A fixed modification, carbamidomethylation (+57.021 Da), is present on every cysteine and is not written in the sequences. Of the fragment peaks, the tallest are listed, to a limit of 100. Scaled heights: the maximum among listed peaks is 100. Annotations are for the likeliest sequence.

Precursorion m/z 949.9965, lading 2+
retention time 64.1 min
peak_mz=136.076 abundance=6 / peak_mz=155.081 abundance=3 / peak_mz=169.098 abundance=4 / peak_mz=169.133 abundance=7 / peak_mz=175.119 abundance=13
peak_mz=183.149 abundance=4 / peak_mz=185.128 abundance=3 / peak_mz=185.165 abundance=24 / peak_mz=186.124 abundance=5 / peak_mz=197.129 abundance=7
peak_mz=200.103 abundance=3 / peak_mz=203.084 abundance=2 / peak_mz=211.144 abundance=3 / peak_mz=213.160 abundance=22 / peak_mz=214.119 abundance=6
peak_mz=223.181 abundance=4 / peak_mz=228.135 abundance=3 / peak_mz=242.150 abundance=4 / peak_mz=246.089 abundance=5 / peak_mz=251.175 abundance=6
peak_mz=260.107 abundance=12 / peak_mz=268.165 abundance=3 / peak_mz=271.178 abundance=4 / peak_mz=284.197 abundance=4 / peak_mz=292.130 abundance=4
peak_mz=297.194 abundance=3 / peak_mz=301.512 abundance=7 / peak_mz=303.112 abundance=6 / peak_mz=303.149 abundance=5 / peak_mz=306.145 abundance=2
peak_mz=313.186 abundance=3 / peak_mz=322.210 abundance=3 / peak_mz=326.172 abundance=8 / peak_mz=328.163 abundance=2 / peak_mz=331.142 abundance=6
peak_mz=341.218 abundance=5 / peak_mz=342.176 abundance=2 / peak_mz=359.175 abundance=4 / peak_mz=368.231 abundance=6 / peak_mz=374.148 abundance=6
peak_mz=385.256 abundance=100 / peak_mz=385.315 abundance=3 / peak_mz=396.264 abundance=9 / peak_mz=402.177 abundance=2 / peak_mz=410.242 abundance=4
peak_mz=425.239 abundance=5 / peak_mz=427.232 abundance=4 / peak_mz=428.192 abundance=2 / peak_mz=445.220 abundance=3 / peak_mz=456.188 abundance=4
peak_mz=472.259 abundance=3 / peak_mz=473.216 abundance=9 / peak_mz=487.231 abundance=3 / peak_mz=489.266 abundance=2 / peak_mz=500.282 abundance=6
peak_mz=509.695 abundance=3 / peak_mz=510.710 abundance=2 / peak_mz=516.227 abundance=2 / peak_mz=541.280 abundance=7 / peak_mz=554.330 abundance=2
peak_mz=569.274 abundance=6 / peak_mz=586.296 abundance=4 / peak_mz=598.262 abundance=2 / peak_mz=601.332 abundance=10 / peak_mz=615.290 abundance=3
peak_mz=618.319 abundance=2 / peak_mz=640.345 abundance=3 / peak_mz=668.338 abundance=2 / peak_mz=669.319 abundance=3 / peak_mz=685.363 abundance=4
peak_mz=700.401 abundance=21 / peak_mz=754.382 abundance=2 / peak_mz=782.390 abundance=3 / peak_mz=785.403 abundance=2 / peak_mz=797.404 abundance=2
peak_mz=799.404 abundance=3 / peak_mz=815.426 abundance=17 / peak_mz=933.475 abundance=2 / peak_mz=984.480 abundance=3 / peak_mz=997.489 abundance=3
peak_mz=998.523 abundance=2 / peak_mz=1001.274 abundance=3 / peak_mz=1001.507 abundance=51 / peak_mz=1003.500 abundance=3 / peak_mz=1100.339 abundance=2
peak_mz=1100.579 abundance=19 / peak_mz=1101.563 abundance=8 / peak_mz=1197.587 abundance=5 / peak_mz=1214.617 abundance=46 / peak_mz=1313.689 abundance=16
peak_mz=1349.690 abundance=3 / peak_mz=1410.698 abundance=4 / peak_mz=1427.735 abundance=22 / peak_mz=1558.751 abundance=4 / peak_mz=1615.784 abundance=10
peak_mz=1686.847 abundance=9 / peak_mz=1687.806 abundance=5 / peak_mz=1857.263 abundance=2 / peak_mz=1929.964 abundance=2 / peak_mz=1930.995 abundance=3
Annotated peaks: y1 +R 175.119 | y3 +PI 385.256 | y4 +D 500.282 | y5 +T 601.332 | y6 +V 700.401 | y7 +D 815.426 | y8 +W 1001.507 | y9 +V 1100.579 | y10 +N 1214.617 | y11 +V 1313.689 | y12 +N 1427.735 | y13 +M 1558.751 | y14 +G 1615.784 | y15 +A 1686.847 | b2 +VL 213.160 | b3 +A 284.197 | b4 +G 341.218 | b5 +M 472.259 | b6 +N 586.296 | b7 +V 685.363 | b8 +N 799.404 | y2-NH3 271.178 | y3-NH3 368.231 | y8-NH3 984.480 | y10-NH3 1197.587 | y12-NH3 1410.698 | b6-NH3 569.274 | b7-NH3 668.338 | b8-NH3 782.390 | a2 185.165 | PI-CO internal 183.149 | LA internal 185.128 | NV-CO internal 186.124 | PI internal 211.144 | NV internal 214.119 | LAG internal 242.150 | MN internal 246.089 | AGM internal 260.107 | GMN internal 303.112 | VNV internal 313.186 | DPI internal 326.172 | NVN internal 328.163 | AGMN internal 374.148 | NVNV internal 427.232
Interpretation: VLAGMNVNVWDVTDPIR 99%
PTMs: none
Elemental formula: C84H135N23O25S
Calculated mass: 1897.9720 Da
Precursor neutral mass: 1897.978 Da
Order taken from the database: V1-L2, P15-I16

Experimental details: Source organism: Streptomyces peucetius subsp. caesius. The enzyme used for digestion was trypsin. Fragmentation was carried out by HCD, with Q Exactive HF as the instrument.